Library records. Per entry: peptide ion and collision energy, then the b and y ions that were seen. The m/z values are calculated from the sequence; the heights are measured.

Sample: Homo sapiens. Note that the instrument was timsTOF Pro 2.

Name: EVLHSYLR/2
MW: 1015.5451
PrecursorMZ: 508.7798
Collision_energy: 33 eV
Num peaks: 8
288.203 26 y(2)
451.266 28 y(3)
538.298 100 y(4)
566.293 15 b(5)
675.357 59 y(5)
788.441 34 y(6)
842.441 14 b(7)
887.510 9 y(7)

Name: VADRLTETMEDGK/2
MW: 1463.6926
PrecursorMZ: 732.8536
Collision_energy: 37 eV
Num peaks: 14
286.140 49 b(3)
319.161 77 y(3)
442.241 52 b(4)
579.244 51 y(5)
680.292 61 y(6)
785.415 67 b(7)
809.335 22 y(7)
910.382 57 y(8)
1017.503 100 b(9)
1023.466 68 y(9)
1146.546 66 b(10)
1261.573 64 b(11)
1318.594 26 b(12)
1365.631 10 y(12)

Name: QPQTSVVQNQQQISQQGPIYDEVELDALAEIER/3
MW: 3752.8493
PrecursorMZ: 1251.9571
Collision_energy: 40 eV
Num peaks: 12
417.246 100 y(3)
546.288 66 y(4)
617.325 42 y(5)
641.325 53 b(6)
730.409 57 y(6)
801.446 35 y(7)
916.473 16 y(8)
966.483 53 y(17)++
982.495 40 b(9)
1029.557 22 y(9)
1138.058 59 y(20)++
1557.273 28 y(27)++